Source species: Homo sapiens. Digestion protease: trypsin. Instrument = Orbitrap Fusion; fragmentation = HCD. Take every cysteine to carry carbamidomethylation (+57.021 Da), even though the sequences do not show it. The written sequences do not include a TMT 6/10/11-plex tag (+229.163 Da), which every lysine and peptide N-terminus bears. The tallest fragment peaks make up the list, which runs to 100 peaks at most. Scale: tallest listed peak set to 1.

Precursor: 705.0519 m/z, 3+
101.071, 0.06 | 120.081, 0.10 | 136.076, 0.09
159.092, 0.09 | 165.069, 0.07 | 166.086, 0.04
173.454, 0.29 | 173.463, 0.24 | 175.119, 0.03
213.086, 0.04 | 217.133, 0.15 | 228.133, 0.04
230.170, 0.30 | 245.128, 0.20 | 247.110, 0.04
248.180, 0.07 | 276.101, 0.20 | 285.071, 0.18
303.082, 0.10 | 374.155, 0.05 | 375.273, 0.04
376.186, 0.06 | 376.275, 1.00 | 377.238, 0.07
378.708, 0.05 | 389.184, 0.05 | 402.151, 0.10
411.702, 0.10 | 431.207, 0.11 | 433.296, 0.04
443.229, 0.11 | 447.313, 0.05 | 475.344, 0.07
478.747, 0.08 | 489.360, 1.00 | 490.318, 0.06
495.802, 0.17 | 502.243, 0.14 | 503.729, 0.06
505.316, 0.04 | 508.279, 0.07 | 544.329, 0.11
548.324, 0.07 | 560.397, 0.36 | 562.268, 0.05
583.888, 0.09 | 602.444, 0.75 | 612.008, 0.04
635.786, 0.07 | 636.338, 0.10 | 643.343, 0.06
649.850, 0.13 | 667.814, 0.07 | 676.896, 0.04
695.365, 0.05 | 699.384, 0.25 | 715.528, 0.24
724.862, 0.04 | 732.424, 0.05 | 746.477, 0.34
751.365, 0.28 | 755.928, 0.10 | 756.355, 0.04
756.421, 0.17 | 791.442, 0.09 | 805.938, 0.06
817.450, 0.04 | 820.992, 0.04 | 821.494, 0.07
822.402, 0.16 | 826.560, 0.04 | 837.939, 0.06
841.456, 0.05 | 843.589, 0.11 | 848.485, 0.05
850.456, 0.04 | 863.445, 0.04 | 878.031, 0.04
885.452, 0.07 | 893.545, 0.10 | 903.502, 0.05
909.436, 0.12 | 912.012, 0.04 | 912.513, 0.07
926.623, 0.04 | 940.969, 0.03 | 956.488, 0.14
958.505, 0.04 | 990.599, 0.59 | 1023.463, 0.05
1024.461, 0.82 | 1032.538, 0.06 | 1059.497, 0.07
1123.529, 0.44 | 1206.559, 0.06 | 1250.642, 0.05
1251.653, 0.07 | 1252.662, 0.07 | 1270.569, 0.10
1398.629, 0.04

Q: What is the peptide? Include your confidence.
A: FMQDASDVM[+15.9949]QLLLK (prob. 0.99)

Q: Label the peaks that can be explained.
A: 376.275 y1; 489.360 y2; 602.444 y3; 715.528 y4; 843.589 y5; 377.238 b1; 508.279 b2; 636.338 b3; 751.365 b4; 822.402 b5; 909.436 b6; 1024.461 b7; 1123.529 b8; 1270.569 b9; 1398.629 b10; 826.560 y5-NH3; 926.623 y6-CH4SO; 1206.559 b9-CH4SO; 699.384 precursor-NH3³⁺; 247.110 internal-VM[+15.9949]; 276.101 internal-M[+15.9949]Q; 389.184 internal-M[+15.9949]QL; 101.071 imm. Q; 120.081 imm. F; 230.170 whole tag